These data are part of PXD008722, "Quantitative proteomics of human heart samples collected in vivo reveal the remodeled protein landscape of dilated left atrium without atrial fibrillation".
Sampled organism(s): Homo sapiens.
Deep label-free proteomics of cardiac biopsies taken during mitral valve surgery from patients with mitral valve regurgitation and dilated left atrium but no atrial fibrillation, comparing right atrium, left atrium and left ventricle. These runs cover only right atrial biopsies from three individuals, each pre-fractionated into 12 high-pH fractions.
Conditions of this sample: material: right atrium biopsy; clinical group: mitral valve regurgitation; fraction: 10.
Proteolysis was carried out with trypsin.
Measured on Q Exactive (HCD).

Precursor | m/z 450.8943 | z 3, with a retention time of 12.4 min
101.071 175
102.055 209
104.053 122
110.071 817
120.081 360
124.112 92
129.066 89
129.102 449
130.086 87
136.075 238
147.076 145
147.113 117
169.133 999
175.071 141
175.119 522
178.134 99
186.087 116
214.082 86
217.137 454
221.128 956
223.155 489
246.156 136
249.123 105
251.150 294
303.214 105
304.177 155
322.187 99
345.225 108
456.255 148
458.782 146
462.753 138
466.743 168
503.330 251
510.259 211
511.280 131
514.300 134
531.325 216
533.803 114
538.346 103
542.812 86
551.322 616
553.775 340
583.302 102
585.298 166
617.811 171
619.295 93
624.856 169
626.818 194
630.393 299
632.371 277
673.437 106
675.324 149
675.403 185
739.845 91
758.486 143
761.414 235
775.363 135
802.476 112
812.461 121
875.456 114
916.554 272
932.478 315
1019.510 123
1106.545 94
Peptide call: LMSSGNEESLRK (99%)
Elemental formula: C54H95N17O21S
Monoisotopic mass: 1349.6609 Da
Protein match: Carnitine O-palmitoyltransferase 2, mitochondrial (CPT2, P23786)
Protein positions: 306-317
Species: Homo sapiens
Fragment matches:
101.071 175 unknown
102.055 209 immonium E
104.053 122 immonium M
110.071 817 unknown
120.081 360 unknown
124.112 92 unknown
129.066 89 unknown
129.102 449 y1-H2O
130.086 87 y1-NH3
136.075 238 unknown
147.076 145 unknown
147.113 117 y1
169.133 999 unknown
175.071 141 unknown
175.119 522 unknown
178.134 99 unknown
186.087 116 unknown
214.082 86 unknown
217.137 454 a2
221.128 956 unknown
223.155 489 unknown
246.156 136 unknown
249.123 105 unknown
251.150 294 unknown
303.214 105 y2
304.177 155 unknown
322.187 99 unknown
345.225 108 unknown
456.255 148 unknown
458.782 146 unknown
462.753 138 unknown
466.743 168 y8^2+
503.330 251 y4
510.259 211 y9^2+
511.280 131 unknown
514.300 134 unknown
531.325 216 unknown
533.803 114 unknown
538.346 103 unknown
542.812 86 unknown
551.322 616 unknown
553.775 340 y10^2+
583.302 102 unknown
585.298 166 unknown
617.811 171 unknown
619.295 93 y11^2+
624.856 169 unknown
626.818 194 unknown
630.393 299 unknown
632.371 277 y5
673.437 106 unknown
675.324 149 unknown
675.403 185 unknown
739.845 91 unknown
758.486 143 unknown
761.414 235 y6
775.363 135 unknown
802.476 112 unknown
812.461 121 unknown
875.456 114 y7
916.554 272 unknown
932.478 315 y8
1019.510 123 y9
1106.545 94 y10